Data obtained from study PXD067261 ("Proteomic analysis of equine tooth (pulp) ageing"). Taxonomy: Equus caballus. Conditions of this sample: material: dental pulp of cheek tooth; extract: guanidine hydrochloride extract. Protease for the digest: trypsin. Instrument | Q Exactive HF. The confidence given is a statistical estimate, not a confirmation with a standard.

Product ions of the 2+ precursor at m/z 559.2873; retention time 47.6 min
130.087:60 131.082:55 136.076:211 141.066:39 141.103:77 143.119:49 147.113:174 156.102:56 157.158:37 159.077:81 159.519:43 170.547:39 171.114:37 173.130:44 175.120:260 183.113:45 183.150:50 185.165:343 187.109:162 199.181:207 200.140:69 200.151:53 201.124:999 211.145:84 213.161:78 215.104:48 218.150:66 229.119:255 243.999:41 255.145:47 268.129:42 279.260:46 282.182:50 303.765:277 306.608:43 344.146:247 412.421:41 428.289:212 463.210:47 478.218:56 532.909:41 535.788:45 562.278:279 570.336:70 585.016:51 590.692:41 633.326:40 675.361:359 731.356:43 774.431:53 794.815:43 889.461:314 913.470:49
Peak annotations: y1 +R (175.12) | y3 +C[Carbamidomethyl]Q (463.21) | y4 +V (562.28) | y5 +L (675.36) | y6 +V (774.43) | y7 +D (889.46) | b2 +DI (229.12) | b3 +D (344.15) | a2 (201.12) | internal VL-CO (185.17) | internal DV-CO (187.11) | internal VL (213.16) | internal DV (215.10)
Best candidate: DIDVLVC[Carbamidomethyl]QR (99%)
Precursor mass error: +0.3 ppm | Share of listed intensity explained: 55% | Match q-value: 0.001 | Residues whose order the peaks leave open: D1-I2, C7-Q8